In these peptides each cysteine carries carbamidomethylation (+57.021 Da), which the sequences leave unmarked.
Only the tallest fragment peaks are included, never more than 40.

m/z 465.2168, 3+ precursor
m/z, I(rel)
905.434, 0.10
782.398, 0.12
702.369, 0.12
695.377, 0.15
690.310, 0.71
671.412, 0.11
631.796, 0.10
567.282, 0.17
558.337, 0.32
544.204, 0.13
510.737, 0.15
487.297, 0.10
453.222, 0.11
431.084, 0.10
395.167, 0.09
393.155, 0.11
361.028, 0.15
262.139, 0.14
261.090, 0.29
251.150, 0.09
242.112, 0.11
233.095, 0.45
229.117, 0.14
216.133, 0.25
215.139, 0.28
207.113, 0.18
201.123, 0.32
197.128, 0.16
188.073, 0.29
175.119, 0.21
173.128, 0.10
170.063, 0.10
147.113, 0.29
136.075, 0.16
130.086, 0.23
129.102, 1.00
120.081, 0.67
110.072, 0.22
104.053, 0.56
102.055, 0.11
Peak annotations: 147.113: y1 +K, 262.139: y2 +D, 690.310: y6, 905.434: y8 +SK, 453.222: y8++, 510.737: y9++ +D, 567.282: y10++ +I, 631.796: y11++ +E, 261.090: b2 +ME, 129.102: y1-H2O, 130.086: y1-NH3, 233.095: a2, 544.204: internal PEAMD, 102.055: E immonium, 104.053: M immonium
Sequences that fit:
* MEIDSKPEAMDK - 0.99
Modified residues: none; Molecular formula: C57H96N14O22S2; Theoretical neutral mass: 1392.6265 Da; Share of listed intensity explained: 49%; Bonds covered: 7 of 11; Residues the ladder does not order: S5-K6, P7-M10

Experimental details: The proteins underwent trypsin digestion. Instrument = Q Exactive HF; fragmentation = HCD.